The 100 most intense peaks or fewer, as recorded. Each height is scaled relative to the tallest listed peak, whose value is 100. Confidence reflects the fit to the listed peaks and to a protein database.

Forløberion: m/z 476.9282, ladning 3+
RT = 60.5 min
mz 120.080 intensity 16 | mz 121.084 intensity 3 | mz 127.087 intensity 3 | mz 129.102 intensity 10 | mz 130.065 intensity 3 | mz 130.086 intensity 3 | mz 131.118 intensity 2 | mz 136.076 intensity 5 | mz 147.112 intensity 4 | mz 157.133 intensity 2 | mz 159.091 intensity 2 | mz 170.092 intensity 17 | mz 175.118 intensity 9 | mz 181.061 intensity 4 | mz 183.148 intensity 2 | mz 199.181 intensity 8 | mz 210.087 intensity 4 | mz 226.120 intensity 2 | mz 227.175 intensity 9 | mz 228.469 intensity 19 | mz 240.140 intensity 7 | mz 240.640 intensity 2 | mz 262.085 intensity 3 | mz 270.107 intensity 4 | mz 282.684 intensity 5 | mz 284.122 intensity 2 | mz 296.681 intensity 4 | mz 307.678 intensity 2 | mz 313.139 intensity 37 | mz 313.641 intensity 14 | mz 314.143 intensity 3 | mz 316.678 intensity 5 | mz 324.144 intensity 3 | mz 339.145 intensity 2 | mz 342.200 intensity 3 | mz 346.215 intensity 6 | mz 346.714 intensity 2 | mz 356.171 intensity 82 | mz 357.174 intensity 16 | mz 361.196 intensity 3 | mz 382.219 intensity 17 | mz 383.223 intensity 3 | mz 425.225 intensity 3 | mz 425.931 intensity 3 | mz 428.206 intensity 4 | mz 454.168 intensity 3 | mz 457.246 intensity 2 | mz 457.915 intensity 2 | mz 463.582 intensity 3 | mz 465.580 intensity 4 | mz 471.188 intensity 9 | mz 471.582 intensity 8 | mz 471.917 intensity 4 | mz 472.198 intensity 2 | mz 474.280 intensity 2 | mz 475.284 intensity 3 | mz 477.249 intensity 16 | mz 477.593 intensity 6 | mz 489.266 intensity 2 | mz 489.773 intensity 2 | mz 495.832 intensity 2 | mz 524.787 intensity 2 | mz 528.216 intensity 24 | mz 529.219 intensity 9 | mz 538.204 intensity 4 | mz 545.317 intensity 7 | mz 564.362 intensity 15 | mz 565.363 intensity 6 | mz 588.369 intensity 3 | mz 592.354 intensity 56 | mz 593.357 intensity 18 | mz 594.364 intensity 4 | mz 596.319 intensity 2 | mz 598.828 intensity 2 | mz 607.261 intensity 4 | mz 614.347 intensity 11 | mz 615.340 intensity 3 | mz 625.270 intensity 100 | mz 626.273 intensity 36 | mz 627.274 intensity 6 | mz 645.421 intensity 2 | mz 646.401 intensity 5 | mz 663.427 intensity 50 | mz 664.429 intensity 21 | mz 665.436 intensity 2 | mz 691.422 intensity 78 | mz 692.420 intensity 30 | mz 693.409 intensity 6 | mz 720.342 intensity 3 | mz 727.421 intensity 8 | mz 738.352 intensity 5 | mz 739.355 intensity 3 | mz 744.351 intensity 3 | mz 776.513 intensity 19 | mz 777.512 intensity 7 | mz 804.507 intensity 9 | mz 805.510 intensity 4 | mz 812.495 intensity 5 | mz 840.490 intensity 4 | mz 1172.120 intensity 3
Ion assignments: no assignments
Leading candidate: no reliable match
Measured neutral mass: 1427.763 Da

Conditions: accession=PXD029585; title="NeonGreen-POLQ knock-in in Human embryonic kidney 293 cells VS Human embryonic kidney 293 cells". Organism: Homo sapiens. Sample conditions: strain: HEK-293T; material: nuclear extract; extract: mNeonGreen-Trap immunoprecipitation. Enzyme used for proteolysis: trypsin. Setup: Orbitrap Exploris 480, HCD.